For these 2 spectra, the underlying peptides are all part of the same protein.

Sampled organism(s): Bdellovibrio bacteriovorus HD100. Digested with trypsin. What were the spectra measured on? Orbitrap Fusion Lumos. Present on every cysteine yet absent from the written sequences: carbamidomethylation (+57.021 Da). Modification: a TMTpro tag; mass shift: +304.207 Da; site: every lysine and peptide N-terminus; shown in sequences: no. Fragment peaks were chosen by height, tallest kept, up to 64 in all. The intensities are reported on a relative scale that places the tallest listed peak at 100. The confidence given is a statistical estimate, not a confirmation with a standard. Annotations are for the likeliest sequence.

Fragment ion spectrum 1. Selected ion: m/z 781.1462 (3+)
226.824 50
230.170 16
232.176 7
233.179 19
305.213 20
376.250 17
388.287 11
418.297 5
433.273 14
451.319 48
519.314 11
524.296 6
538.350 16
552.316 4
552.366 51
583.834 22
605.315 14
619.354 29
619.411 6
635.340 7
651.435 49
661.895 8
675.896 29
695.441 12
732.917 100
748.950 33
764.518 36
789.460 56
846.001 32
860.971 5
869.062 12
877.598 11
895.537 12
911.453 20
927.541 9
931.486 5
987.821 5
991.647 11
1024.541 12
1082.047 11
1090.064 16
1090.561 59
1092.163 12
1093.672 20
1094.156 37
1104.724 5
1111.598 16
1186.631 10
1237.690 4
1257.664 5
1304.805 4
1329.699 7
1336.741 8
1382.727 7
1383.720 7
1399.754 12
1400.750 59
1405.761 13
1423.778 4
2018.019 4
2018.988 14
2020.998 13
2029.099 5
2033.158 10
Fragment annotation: 451.319 = y1 +K; 552.366 = y2 +T; 651.435 = y3 +V; 764.518 = y4 +L; 877.598 = y5 +I; 991.647 = y6 +N; 1104.724 = y7 +L; 1304.805 = y9 +EA; 869.062 = y10 2+ +K; 605.315 = b3 +GQD; 519.314 = b4 2+ +K; 583.834 = b5 2+ +E; 1237.690 = b6 +A; 619.354 = b6 2+; 675.896 = b7 2+ +L; 732.917 = b8 2+ +N; 789.460 = b9 2+ +I; 846.001 = b10 2+ +L; 895.537 = b11 2+ +V; 305.213 = whole tag
Putative IDs:
1) GQDKEALNILVTK [99%]

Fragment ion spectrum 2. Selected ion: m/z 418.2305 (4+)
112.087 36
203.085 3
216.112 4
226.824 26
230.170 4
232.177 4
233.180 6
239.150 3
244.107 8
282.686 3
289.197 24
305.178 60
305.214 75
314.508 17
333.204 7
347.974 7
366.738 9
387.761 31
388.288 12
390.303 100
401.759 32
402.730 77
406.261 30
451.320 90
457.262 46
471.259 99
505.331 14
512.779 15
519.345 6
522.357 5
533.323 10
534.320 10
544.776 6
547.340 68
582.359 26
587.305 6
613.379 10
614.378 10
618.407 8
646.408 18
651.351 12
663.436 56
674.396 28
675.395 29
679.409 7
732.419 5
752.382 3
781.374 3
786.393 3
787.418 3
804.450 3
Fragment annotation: 451.320 = y1 +K; 582.359 = y2 +M; 533.323 = b2 +ID; 804.450 = b4 +RD; 402.730 = b4 2+; 471.259 = b5 2+ +H; 314.508 = b5 3+; 544.776 = b6 2+ +M(ox); 787.418 = b4-NH3; 390.303 = a1; 505.331 = a2; 112.087 = immonium R-NH3; 305.214 = whole tag
Putative IDs:
1) IDRDHM(ox)MK [98%]

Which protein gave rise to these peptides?
Putative methyl accepting chemotaxis protein (Bd1340, Q6MNB9).

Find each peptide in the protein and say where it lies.
IDRDHMMK (50-57), GQDKEALNILVTK (137-149).

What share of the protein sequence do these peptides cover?
Sequence coverage is 4% (21 of 531 residues).